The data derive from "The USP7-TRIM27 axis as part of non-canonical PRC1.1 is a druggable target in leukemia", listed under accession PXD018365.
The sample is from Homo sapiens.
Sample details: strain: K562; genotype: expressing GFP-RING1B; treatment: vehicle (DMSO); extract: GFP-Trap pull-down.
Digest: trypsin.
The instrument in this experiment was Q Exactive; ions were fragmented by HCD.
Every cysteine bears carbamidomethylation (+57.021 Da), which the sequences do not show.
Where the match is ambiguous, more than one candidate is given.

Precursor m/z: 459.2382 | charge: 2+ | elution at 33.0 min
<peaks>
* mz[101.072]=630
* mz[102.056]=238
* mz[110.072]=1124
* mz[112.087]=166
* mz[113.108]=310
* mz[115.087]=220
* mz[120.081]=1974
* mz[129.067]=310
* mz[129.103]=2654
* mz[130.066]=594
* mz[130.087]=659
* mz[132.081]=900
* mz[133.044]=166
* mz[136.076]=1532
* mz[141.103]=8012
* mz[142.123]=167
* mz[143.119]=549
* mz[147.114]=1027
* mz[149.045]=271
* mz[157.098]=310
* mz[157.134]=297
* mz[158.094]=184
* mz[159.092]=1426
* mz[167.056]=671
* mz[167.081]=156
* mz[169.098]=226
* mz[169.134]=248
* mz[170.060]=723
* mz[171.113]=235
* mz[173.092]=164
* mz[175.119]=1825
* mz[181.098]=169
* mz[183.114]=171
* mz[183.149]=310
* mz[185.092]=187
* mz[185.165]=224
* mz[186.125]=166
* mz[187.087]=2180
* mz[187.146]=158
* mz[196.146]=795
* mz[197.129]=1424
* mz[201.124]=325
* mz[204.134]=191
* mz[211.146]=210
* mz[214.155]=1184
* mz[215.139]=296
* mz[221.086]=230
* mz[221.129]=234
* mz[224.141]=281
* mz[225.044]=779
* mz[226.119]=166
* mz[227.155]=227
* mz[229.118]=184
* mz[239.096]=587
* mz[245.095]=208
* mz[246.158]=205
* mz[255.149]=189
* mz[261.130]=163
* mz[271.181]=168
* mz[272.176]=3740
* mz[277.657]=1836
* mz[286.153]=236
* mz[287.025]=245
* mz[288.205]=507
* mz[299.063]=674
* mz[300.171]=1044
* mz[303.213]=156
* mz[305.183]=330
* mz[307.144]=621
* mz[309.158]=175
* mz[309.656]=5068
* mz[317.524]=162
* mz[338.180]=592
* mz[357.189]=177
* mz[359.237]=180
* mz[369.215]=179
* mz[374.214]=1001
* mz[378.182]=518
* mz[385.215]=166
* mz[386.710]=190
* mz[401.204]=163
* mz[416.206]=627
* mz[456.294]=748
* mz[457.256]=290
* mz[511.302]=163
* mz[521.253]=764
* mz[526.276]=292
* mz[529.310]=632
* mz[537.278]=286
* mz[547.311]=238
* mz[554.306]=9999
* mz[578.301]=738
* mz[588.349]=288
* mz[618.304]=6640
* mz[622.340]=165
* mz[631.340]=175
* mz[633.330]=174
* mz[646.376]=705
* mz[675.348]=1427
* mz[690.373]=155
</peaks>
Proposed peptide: LWPM(ox)QAR [fairly confident, 95%]
Modified residues: oxidation on M4 | Calculated mass: 916.4589 Da | Precursor error: +3.2 ppm | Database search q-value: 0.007 | From protein: Ubiquitin carboxyl-terminal hydrolase 7 (USP7, Q93009) | Organism: Homo sapiens
Identified fragments: 101.072 -> imm(Q); 112.087 -> imm(R-NH3); 158.094 -> y1-NH3; 159.092 -> imm(W); 175.119 -> y1; 246.158 -> y2; 261.130 -> y4(2+); 272.176 -> a2; 277.657 -> y5-CH4SO(2+); 300.171 -> b2; 309.656 -> y5(2+); 357.189 -> y3-NH3; 374.214 -> y3; 457.256 -> y4-CH4SO; 521.253 -> y4; 554.306 -> y5-CH4SO; 618.304 -> y5